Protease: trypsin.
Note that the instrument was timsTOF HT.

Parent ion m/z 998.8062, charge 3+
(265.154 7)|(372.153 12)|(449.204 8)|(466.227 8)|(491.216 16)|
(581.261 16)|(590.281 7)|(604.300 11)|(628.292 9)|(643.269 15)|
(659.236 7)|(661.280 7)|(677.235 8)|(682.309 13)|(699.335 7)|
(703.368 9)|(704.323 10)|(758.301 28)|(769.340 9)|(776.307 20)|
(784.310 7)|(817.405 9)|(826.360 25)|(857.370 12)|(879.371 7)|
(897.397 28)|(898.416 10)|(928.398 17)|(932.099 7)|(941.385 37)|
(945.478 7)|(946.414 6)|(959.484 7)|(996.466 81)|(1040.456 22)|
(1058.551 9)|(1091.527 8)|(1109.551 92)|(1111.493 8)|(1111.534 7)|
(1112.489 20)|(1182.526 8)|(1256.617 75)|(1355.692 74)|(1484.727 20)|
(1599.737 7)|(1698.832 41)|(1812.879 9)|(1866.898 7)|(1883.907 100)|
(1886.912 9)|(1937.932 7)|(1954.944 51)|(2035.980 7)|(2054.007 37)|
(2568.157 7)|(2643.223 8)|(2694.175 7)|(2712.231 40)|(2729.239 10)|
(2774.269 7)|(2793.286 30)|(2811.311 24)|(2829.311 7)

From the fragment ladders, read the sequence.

A neutral mass of 2993.397 Da follows from the precursor at m/z 998.8062 with charge 3+.

y ladder from the C-terminus, baseline water + proton = 19.018:
y2 265.154: +246.136 = a gap consistent with F + V
y? 466.227: +201.073 = a gap consistent with N + S
y? 581.261: +115.034 = D
y? 682.309: +101.048 = T
y? 769.340: +87.031 = S
y? 826.360: +57.020 = G
y? 941.385: +115.025 = D
y? 1040.456: +99.071 = V
y? 1111.493: +71.037 = A
y? 1182.526: +71.033 = A
From the end of the y ladder to the whole peptide (MH+): 1811.88 = a stretch of undetermined residues

b series, reading in from the N-terminus, initial value a proton (1.007):
b? 372.153: +371.146 = a stretch of undetermined residues
b? 784.310: +412.157 = a stretch of undetermined residues
b? 897.397: +113.087 = L/I
b? 996.466: +99.069 = V
b? 1109.551: +113.085 = L/I
b? 1256.617: +147.066 = F
b? 1355.692: +99.075 = V
b? 1484.727: +129.035 = E
b? 1599.737: +115.010 = D
b? 2054.007: +454.270 = a stretch of undetermined residues
b? 2643.223: +589.216 = a stretch of undetermined residues
b? 2829.311: +186.088 = a gap consistent with W, or S + V
MH+ less water exceeds the last b ion by 147.08, corresponding to F

b 1599.737 plus y 1182.526 differs from the neutral mass plus two protons by 213.15 = a stretch of undetermined residues
b 2643.223 plus y 466.227 differs from the neutral mass plus two protons by 114.04 = a mass that would fit N, or G + G
b 2643.223 plus y 265.154 differs from the neutral mass plus two protons by 87.03 = S
b 2829.311 plus y 265.154 differs from the neutral mass plus two protons by 99.05 = V

Putting the steps together: {371.146}{412.157}LVLFVED{213.15}AAVDGSTD{114.04}SVF. This is not a full sequence. L stands for leucine or isoleucine, which have the same mass.

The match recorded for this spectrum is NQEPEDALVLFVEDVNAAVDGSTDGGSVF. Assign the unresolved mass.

Gap 371.146 -> NQE (371.144)
Gap 412.157 -> PEDA (412.159)
Gap 213.15 -> VN (213.111)
Gap 114.04 -> GG (114.043)
The whole peptide comes to 2993.378 Da, against 2993.397 measured.

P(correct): 99%
Explained peaks:
mz,ion
265.154,y2
466.227,y5
581.261,y6
682.309,y7
769.340,y8
826.360,y9
941.385,y10
1040.456,y11
1111.493,y12
1182.526,y13
372.153,b3
784.310,b7
897.397,b8
996.466,b9
1109.551,b10
1256.617,b11
1355.692,b12
1484.727,b13
1599.737,b14
1698.832,b15
1812.879,b16
1883.907,b17
1954.944,b18
2054.007,b19
2643.223,b26
2829.311,b28
1091.527,b10-H2O
1866.898,b17-NH3
1937.932,b18-NH3
2035.980,b19-H2O
2568.157,b25-H2O
2712.231,b27-H2O
2811.311,b28-H2O
491.216,internal FVED